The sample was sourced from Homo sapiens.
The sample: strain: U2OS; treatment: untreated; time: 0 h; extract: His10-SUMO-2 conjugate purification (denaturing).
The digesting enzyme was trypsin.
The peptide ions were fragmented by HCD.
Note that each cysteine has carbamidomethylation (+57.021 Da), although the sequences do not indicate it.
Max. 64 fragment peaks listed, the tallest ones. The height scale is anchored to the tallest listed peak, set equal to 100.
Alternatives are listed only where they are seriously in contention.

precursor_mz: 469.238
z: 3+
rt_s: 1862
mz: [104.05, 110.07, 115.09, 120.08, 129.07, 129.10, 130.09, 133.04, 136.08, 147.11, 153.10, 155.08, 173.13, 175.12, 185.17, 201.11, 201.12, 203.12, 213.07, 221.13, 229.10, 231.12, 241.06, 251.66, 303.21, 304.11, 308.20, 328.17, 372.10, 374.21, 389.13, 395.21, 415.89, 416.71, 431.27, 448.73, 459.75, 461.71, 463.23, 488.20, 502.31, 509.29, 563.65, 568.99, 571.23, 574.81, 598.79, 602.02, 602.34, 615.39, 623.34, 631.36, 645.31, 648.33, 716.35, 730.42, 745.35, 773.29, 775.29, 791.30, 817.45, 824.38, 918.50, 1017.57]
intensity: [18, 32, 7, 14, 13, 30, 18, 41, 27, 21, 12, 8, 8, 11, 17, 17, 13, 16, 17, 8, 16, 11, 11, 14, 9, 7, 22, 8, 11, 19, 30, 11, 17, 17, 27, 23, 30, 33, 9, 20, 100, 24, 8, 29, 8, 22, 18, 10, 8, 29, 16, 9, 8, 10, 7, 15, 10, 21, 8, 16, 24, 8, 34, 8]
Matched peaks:
147.11,y1 +K
303.21,y2 +R
431.27,y3 +Q
502.31,y4 +A
251.66,y4^2
615.39,y5 +I
308.20,y5^2
730.42,y6 +D
817.45,y7 +S
918.50,y8 +T
459.75,y8^2
1017.57,y9 +V
509.29,y9^2
574.81,y10^2 +M
623.34,y11^2 +P
415.89,y11^3
389.13,b3 +CPM
488.20,b4 +V
791.30,b7 +TSD
129.10,y1-H2O
130.09,y1-NH3
571.23,b5-H2O
773.29,b7-H2O
133.04,a1
463.23,prec-H2O^3
173.13,internal VT-CO
201.11,internal PM-CO
201.12,internal VT
203.12,internal MV-CO
229.10,internal PM
231.12,internal MV
304.11,internal TSD
328.17,internal PMV
104.05,Imm-M
Top candidate: CPMVTSDIAQRK
Certainty: high
Chemical formula: C57H100N18O19S2 | Theoretical neutral mass: 1404.6854 Da | Share of listed intensity explained: 63% | Protein: Zinc finger protein 644 (ZNF644, Q9H582) | Protein positions: 554-565